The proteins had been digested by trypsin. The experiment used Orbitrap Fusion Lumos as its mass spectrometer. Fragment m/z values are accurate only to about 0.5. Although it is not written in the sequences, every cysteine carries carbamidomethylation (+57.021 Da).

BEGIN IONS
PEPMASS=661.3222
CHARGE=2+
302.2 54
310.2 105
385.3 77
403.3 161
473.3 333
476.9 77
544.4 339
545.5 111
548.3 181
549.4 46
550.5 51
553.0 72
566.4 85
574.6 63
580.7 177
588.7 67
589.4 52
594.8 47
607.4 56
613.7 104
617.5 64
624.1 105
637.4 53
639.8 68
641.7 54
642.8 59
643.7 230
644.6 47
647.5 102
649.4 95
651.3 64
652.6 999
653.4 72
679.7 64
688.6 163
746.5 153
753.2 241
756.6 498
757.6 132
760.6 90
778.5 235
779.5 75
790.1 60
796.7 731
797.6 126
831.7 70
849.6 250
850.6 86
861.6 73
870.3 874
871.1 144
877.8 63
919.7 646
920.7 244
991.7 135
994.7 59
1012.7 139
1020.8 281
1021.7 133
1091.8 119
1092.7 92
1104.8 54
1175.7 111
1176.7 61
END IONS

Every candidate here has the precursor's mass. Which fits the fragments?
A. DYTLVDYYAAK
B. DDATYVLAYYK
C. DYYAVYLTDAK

DDATYVLAYYK, choice B. b and y ions matched to peaks: 3 for A, 14 for B and 2 for C.

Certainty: 0.99
Ion assignments: 302.2 b3 | 310.2 y2 | 385.3 b4-18 | 403.3 b4 | 473.3 y3 | 544.4 y4 | 545.5 y4 isotope | 548.3 b5-18 | 566.4 b5 | 637.4 a6 | 647.5 b6-18 | 652.6 precursor-18^2+ | 756.6 y6 | 757.6 y6 isotope | 760.6 b7-18 | 778.5 b7 | 779.5 b7 isotope | 831.7 b8-18 | 849.6 b8 | 850.6 b8 isotope | 919.7 y7 | 920.7 y7 isotope | 994.7 b9-18 | 1012.7 b9 | 1020.8 y8 | 1021.7 y8 isotope | 1091.8 y9 | 1092.7 y9 isotope | 1175.7 b10 | 1176.7 b10 isotope